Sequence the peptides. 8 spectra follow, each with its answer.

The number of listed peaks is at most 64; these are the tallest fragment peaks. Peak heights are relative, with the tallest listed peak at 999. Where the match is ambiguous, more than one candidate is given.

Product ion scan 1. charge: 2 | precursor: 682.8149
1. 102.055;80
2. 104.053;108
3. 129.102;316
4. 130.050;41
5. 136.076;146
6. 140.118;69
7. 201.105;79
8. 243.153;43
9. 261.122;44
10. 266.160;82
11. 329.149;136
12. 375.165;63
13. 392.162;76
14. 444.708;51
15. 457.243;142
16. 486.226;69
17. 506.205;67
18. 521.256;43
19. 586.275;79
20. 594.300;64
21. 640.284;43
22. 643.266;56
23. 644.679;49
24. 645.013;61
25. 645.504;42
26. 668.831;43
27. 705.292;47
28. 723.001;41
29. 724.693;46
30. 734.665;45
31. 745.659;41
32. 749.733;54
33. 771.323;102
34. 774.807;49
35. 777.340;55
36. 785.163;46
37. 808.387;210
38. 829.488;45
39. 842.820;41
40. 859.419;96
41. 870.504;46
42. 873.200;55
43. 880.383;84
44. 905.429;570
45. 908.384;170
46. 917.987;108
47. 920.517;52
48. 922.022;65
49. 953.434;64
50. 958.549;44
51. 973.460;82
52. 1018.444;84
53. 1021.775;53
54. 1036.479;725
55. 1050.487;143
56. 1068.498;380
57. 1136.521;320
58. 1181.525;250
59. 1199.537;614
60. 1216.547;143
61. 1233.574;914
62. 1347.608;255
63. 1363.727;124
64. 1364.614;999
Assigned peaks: 104.053 (immonium M) | 136.076 (immonium Y) | 201.105 (a2) | 261.122 (PY internal) | 266.160 (HK internal) | 329.149 (y2) | 375.165 (PYN internal) | 392.162 (b3) | 457.243 (y3) | 506.205 (b4) | 594.300 (y4) | 640.284 (PYNHQ internal) | 643.266 (b5) | 771.323 (b6) | 777.340 (PYNHQH internal) | 859.419 (y6) | 880.383 (a7) | 908.384 (b7) | 973.460 (y7) | 1036.479 (b8) | 1136.521 (y8) | 1181.525 (b9-H2O) | 1199.537 (b9) | 1216.547 (y9-NH3) | 1233.574 (y9) | 1364.614 (p)
Ranked matches:
  MPYNHQHKYF: 99%
Modifications: none | Error: +1.5 ppm | Source protein: Acyl-CoA (8-3)-desaturase (FADS1, O60427) | Stretches of unproven order: none

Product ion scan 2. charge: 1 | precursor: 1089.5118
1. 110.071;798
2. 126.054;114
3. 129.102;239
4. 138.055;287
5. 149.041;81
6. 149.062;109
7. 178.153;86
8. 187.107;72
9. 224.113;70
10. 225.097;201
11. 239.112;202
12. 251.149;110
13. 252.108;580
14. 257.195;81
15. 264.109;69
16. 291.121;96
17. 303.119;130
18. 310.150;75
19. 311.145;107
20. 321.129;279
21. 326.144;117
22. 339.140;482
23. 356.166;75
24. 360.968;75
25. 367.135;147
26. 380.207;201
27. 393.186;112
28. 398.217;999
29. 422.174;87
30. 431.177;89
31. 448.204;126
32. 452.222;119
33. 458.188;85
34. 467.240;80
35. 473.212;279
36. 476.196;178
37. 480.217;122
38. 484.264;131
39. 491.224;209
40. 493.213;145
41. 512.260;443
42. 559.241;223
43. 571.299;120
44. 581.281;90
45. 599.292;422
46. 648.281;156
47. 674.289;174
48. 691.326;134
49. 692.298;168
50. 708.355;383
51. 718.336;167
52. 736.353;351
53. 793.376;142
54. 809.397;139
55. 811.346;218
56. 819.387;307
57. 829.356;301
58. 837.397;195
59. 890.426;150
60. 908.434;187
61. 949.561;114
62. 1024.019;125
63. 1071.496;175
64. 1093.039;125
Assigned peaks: 110.071 (immonium H) | 224.113 (HN-CO internal) | 225.097 (SH internal) | 239.112 (HT internal) | 251.149 (IH internal) | 252.108 (HN internal) | 310.150 (HTA internal) | 321.129 (HNS-H2O internal) | 326.144 (SHT internal) | 339.140 (HNS internal) | 398.217 (b3) | 452.222 (IHNS internal) | 473.212 (y4-H2O) | 476.196 (HNSH internal) | 484.264 (a4) | 491.224 (y4) | 512.260 (b4) | 571.299 (a5) | 581.281 (b5-H2O) | 599.292 (b5) | 674.289 (y6-H2O) | 692.298 (y6) | 708.355 (a6) | 718.336 (b6-H2O) | 736.353 (b6) | 809.397 (a7) | 811.346 (y7-H2O) | 819.387 (b7-H2O) | 829.356 (y7) | 837.397 (b7) | 890.426 (b8-H2O) | 908.434 (b8) | 1071.496 (p-H2O)
Ranked matches:
  FIHNSHTAY: 99%
Modifications: none | Error: +0.5 ppm | Source protein: Fibronectin type III domain-containing protein 3B (FNDC3B, Q53EP0) | Stretches of unproven order: F1-I2

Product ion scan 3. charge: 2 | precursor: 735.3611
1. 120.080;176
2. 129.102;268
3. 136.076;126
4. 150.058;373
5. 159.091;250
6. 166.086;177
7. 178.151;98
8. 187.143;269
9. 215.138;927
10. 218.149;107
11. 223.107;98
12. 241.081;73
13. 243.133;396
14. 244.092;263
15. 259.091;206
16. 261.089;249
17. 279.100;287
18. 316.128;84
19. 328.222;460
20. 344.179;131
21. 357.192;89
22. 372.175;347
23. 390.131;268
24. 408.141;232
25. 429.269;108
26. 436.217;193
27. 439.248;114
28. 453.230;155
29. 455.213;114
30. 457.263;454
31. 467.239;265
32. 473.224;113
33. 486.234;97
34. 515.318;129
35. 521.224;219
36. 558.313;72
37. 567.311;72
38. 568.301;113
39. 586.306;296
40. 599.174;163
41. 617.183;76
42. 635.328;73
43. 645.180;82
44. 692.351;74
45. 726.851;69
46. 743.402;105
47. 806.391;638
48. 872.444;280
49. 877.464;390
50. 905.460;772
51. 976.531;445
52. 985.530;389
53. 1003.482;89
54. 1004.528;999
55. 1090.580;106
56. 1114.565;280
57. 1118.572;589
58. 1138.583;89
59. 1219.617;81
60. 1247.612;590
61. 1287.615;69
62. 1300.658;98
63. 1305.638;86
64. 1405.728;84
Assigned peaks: 120.080 (immonium F) | 136.076 (immonium Y) | 166.086 (y1) | 223.107 (y2) | 439.248 (a3) | 453.230 (b8++) | 467.239 (b3) | 635.328 (b5) | 692.351 (b6) | 726.851 (p-NH3++) | 806.391 (b7) | 877.464 (a8) | 905.460 (b8) | 976.531 (a9) | 1003.482 (y10) | 1004.528 (b9) | 1090.580 (a10) | 1118.572 (b10) | 1219.617 (a11) | 1247.612 (b11) | 1287.615 (b12-NH3)
Ranked matches:
  RYFPAGNVVNEGF: 99%
Modifications: none | Error: -1.5 ppm | Source protein: Golgi-associated plant pathogenesis-related protein 1 (GLIPR2, Q9H4G4) | Stretches of unproven order: R1-F3, P4-A5

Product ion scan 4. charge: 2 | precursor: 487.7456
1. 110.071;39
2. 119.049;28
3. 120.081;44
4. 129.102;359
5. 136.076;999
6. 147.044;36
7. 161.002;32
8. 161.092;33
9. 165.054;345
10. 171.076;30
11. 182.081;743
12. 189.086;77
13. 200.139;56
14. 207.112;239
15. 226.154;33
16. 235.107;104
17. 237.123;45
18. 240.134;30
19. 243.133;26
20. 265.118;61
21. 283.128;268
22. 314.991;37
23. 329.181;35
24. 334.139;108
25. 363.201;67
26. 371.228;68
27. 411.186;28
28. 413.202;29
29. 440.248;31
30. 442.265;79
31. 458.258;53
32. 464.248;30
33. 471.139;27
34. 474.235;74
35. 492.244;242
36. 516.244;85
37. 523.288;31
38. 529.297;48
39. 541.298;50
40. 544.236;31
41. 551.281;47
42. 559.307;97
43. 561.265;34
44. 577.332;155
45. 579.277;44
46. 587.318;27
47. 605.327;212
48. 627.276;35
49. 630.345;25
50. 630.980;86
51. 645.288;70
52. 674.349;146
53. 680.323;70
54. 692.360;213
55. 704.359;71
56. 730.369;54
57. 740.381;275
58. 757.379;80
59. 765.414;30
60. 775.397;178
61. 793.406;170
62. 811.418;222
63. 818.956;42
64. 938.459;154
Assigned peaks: 136.076 (immonium Y) | 161.092 (ST-CO internal) | 171.076 (ST-H2O internal) | 182.081 (y1) | 189.086 (ST internal) | 200.139 (AK internal) | 207.112 (a2) | 235.107 (b2) | 243.133 (EI internal) | 265.118 (y2-H2O) | 283.128 (y2) | 329.181 (AKE internal) | 363.201 (b3) | 371.228 (KEI internal) | 442.265 (AKEI internal) | 458.258 (KEIS internal) | 464.248 (a4) | 474.235 (b4-H2O) | 492.244 (b4) | 577.332 (a5) | 587.318 (b5-H2O) | 605.327 (b5) | 674.349 (b6-H2O) | 692.360 (b6) | 740.381 (y6) | 765.414 (a7) | 775.397 (b7-H2O) | 793.406 (b7) | 811.418 (y7)
Ranked matches:
  YAKEISTY: 99%
Modifications: none | Error: +1.0 ppm | Source protein: Plexin-B2 (PLXNB2, O15031) | Stretches of unproven order: none

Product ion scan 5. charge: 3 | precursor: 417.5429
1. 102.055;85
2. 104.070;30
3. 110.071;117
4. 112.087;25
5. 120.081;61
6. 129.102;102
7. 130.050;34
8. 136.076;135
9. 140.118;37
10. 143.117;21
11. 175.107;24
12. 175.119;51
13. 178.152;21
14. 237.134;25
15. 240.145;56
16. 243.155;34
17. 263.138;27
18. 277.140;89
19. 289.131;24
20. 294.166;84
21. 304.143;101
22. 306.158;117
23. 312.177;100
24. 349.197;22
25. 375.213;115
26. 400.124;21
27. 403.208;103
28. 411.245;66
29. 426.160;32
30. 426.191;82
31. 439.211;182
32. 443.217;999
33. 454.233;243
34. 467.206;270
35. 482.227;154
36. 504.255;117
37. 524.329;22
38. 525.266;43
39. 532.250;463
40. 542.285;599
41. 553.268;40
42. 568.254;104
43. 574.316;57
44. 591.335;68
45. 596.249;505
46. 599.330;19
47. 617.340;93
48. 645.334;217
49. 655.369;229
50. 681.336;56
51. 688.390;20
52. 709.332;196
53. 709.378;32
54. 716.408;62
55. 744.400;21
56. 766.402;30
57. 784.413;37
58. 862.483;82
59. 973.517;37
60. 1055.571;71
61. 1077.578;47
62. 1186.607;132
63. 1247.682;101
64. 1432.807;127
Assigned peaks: 102.055 (immonium E) | 110.071 (immonium H) | 112.087 (immonium R-NH3) | 136.076 (immonium Y) | 237.134 (VH internal) | 240.145 (b2-CH4SO) | 289.131 (y2-NH3) | 294.166 (HR internal) | 304.143 (b2) | 306.158 (y2) | 403.208 (b3-CH4SO) | 426.191 (y3-NH3) | 439.211 (a3) | 443.217 (y3) | 467.206 (b3) | 532.250 (b4-CH4SO) | 542.285 (y4) | 568.254 (a4) | 596.249 (b4) | 645.334 (b5-CH4SO) | 655.369 (y5) | 681.336 (a5) | 709.332 (b5) | 744.400 (b6-CH4SO) | 766.402 (y6-H2O) | 784.413 (y6)
Ranked matches:
  RM[Oxidation]YELVHRM: 99%
Modifications: oxidation on M2 | Error: +0.7 ppm | Source protein: mRNA export factor GLE1 (GLE1, Q53GS7) | Stretches of unproven order: R1-M2, R8-M9

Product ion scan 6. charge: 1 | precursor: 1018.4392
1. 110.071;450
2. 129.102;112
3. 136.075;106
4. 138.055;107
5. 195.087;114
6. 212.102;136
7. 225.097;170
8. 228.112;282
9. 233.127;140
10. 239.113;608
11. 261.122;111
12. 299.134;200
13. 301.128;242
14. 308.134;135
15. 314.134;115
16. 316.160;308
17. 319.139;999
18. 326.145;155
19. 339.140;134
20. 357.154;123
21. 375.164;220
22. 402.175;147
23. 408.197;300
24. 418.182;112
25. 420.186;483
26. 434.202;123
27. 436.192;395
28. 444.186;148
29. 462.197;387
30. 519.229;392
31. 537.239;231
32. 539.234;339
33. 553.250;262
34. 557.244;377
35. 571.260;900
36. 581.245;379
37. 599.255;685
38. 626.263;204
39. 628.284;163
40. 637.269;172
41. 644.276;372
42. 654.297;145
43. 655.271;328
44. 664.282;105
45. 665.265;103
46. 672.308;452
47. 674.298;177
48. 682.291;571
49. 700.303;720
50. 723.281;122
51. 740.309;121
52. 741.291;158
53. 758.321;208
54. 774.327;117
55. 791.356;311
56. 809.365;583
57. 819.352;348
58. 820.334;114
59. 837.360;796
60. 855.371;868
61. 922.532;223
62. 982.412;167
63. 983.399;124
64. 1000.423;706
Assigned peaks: 110.071 (immonium H) | 136.075 (immonium Y) | 212.102 (PN internal) | 225.097 (SH internal) | 233.127 (a2) | 239.113 (HT internal) | 261.122 (b2) | 299.134 (PNS internal) | 301.128 (y2-H2O) | 308.134 (SHT-H2O internal) | 319.139 (y2) | 326.145 (SHT internal) | 339.140 (NSH internal) | 375.164 (b3) | 402.175 (y3-H2O) | 420.186 (y3) | 434.202 (a4) | 436.192 (PNSH internal) | 444.186 (b4-H2O) | 462.197 (b4) | 537.239 (PNSHT internal) | 539.234 (y4-H2O) | 557.244 (y4) | 571.260 (a5) | 581.245 (b5-H2O) | 599.255 (b5) | 626.263 (y5-H2O) | 644.276 (y5) | 672.308 (a6) | 674.298 (PNSHTH internal) | 682.291 (b6-H2O) | 700.303 (b6) | 740.309 (y6-H2O) | 741.291 (y6-NH3) | 758.321 (y6) | 809.365 (a7) | 819.352 (b7-H2O) | 820.334 (b7-NH3) | 837.360 (b7) | 855.371 (y7) | 1000.423 (p-H2O)
Ranked matches:
  YPNSHTHY: 99%
Modifications: none | Error: +1.5 ppm | Source protein: CCR4-NOT transcription complex subunit 1 (CNOT1, A5YKK6) | Stretches of unproven order: none

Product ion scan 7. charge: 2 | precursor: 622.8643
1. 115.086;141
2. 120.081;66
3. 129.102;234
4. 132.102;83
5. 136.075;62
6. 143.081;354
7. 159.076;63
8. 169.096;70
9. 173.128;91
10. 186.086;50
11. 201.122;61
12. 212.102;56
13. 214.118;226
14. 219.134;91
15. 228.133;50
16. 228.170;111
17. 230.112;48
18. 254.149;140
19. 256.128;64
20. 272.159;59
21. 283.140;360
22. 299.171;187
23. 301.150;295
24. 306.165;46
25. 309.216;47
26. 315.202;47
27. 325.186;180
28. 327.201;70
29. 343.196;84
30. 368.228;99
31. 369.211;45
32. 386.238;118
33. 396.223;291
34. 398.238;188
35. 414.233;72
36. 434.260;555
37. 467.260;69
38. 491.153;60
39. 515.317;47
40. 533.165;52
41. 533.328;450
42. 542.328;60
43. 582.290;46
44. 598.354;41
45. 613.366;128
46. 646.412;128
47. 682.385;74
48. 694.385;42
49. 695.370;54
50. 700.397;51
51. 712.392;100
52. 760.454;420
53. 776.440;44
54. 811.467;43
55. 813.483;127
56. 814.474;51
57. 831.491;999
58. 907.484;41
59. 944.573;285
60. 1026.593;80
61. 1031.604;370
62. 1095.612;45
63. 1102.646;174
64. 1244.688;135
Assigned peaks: 115.086 (a2) | 132.102 (y1) | 143.081 (b2) | 159.076 (AS internal) | 186.086 (AN internal) | 201.122 (y2-H2O) | 212.102 (AAS-H2O internal) | 214.118 (b3) | 219.134 (y2) | 228.133 (NI internal) | 228.170 (VK internal) | 230.112 (AAS internal) | 254.149 (ASI-H2O internal) | 272.159 (ASI internal) | 283.140 (b4-H2O) | 299.171 (IAN internal) | 301.150 (b4) | 306.165 (y3) | 315.202 (VKS internal) | 327.201 (NIV internal) | 343.196 (AASI internal) | 386.238 (a5) | 396.223 (b5-H2O) | 398.238 (ANIV internal) | 414.233 (b5) | 434.260 (y4) | 467.260 (b6-H2O) | 515.317 (y5-H2O) | 533.328 (y5) | 582.290 (b7-NH3) | 646.412 (y6) | 694.385 (b8-H2O) | 695.370 (b8-NH3) | 712.392 (b8) | 760.454 (y7) | 811.467 (b9) | 813.483 (y8-H2O) | 831.491 (y8) | 944.573 (y9) | 1026.593 (b11) | 1031.604 (y10) | 1095.612 (b12-H2O) | 1102.646 (y11)
Ranked matches:
  AAASIANIVKSSL: 99%
Modifications: none | Error: +0.4 ppm | Source protein: T-complex protein 1 subunit alpha (TCP1, P17987) | Stretches of unproven order: none

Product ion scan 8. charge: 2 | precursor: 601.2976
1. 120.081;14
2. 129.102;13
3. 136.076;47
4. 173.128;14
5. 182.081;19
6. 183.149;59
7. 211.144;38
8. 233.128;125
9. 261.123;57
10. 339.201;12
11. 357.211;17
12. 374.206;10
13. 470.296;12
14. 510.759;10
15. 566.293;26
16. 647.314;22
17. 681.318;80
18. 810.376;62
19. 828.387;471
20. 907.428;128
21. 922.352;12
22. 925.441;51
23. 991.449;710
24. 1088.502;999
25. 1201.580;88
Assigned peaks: 120.081 (immonium F) | 136.076 (immonium Y) | 182.081 (y1) | 183.149 (a2) | 211.144 (b2) | 233.128 (PY-CO internal) | 261.123 (PY internal) | 374.206 (b3) | 510.759 (b8++) | 566.293 (y4) | 681.318 (y5) | 810.376 (y6-H2O) | 828.387 (y6) | 991.449 (y7) | 1088.502 (y8) | 1201.580 (p)
Ranked matches:
  LPYFDRLDY: 98%
Modifications: none | Error: -0.7 ppm | Source protein: NADH dehydrogenase [ubiquinone] iron-sulfur protein 2, mitochondrial (NDUFS2, O75306) | Stretches of unproven order: R6-D8

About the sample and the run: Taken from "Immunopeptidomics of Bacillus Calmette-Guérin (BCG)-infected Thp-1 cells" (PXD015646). Enzyme field: none; sample not digested. Data were collected on Orbitrap Fusion Lumos.